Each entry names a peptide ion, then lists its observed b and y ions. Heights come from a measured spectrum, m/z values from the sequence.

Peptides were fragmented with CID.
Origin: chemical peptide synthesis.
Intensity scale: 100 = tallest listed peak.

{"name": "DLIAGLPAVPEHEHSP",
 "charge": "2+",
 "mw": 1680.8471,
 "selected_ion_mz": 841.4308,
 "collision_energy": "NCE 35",
 "mz": [340.1616,342.2024,413.2395,466.2170,469.2041,470.2609,501.7356,550.2620,583.3450,606.2631,607.3324,635.3148,670.8333,680.3978,727.3754,735.3057,740.3832,751.4349,783.8992,783.9174,832.3584,850.5033,931.4268,947.5560,1002.4639,1076.5986,1099.5167,1212.6007,1213.6576,1269.6222,1340.6593,1342.7002,1453.7434,1479.7590,1566.7911,1566.8275],
 "i": [0.7,3.0,1.5,0.6,1.2,13.8,0.5,4.7,25.6,2.9,2.3,5.0,8.3,3.6,7.8,6.3,10.2,4.3,32.9,32.9,42.4,5.2,4.0,1.7,6.6,1.0,100.0,3.1,2.3,6.5,2.8,1.3,0.3,0.9,0.3,0.3],
 "annotation": ["y3+","b3+","b4+","y8++","y4+","b5+","y9++","y10++","b6+","y5+","b12++","y12++","y13++","b7+","y14++","y6+","b14++","b8+","b15++","y15++","y7+","b9+","y8+","b10+","y9+","b11+","y10+","y11+","b12+","y12+","y13+","b13+","y14+","b14+","b15+","y15+"]}

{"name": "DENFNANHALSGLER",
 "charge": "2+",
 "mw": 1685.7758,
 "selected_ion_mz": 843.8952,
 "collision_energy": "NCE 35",
 "mz": [245.0768,304.1616,359.1198,373.2138,417.2456,441.7432,474.2671,498.7647,506.1881,507.2072,534.2833,561.2991,591.3047,607.2653,620.2311,635.7760,664.8389,674.3832,691.2682,692.3180,721.8604,745.4203,786.3817,805.3111,882.4792,942.3701,996.5221,1013.4072,1067.5592,1126.4912,1181.6022,1213.5232,1270.5447,1328.6705,1383.6288,1442.7135,1512.6714],
 "i": [2.8,4.4,9.3,1.2,2.8,2.6,21.9,2.3,8.9,1.7,2.8,57.5,15.0,0.6,4.2,0.8,21.9,67.6,17.1,3.1,62.6,69.9,100.0,6.4,63.0,24.6,76.9,27.6,46.2,33.0,42.7,8.2,2.0,5.7,6.9,1.4,13.1],
 "annotation": ["b2+","y2+","b3+","y7++","y3+","y8++","y4+","y9++","b4+","b9++","y10++","y5+","y11++","b11++","b5+","b12++","y12++","y6+","b6+","b13++","y13++","y7+","y14++","b7+","y8+","b8+","y9+","b9+","y10+","b10+","y11+","b11+","b12+","y12+","b13+","y13+","b14+"]}

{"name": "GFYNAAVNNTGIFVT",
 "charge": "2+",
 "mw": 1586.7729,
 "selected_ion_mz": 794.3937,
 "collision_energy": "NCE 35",
 "mz": [366.2024,368.1605,479.2864,482.2034,536.3079,553.2405,624.2776,637.3555,723.3461,751.3985,837.3890,865.4414,951.4319,964.5098,1035.5470,1052.4796,1106.5841,1109.5011,1220.6270,1222.5851,1369.6536,1383.6903,1468.7219],
 "i": [7.9,5.4,1.1,5.0,8.0,14.9,28.6,4.7,76.3,11.1,6.2,100.0,4.6,46.7,24.4,4.9,10.3,1.7,11.8,27.6,14.6,0.4,0.3],
 "annotation": ["y3+","b3+","y4+","b4+","y5+","b5+","b6+","y6+","b7+","y7+","b8+","y8+","b9+","y9+","y10+","b10+","y11+","b11+","y12+","b12+","b13+","y13+","b14+"]}

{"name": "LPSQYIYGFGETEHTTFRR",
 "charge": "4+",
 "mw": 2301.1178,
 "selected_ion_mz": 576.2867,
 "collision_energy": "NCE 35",
 "mz": [166.1137,175.1190,193.7836,211.1441,227.4661,273.1524,290.1717,298.1761,316.1666,331.2201,340.6956,349.8492,409.2250,411.8705,426.2347,460.8933,473.7463,478.2885,479.9005,524.2701,534.2549,589.2980,617.3022,668.9903,680.3839,690.8364,698.0009,702.3821,719.3471,800.8788,817.4427,857.4208,862.4017,865.4454,922.4669,938.9525,946.4854,986.4598,1002.9818,1047.5330,1064.5104,1069.5353,1126.5568,1233.5970,1255.5994],
 "i": [0.1,0.8,0.2,1.8,1.6,0.6,0.4,0.9,1.9,1.1,1.6,3.8,3.9,5.5,2.8,12.0,7.6,2.0,29.9,17.4,38.7,32.3,100.0,2.1,2.6,36.4,6.7,39.3,99.0,68.3,0.5,4.3,0.7,7.9,19.6,4.3,0.9,0.6,0.5,0.2,0.1,1.1,0.2,0.1,0.2],
 "annotation": ["y2++","y1+","y4+++","b2+","y5+++","y6+++","y4++","b3+","y7+++","y2+","y5++","y8+++","y6++","y10+++","b4+","y11+++","y7++","y3+","y12+++","y8++","y13+++","b5+","y10++","y16+++","y5+","y11++","y17+++","b6+","y12++","y13++","y6+","y14++","b15++","b7+","b8+","y15++","y7+","b17++","y16++","y8+","b18++","b9+","b10+","y10+","b11+"]}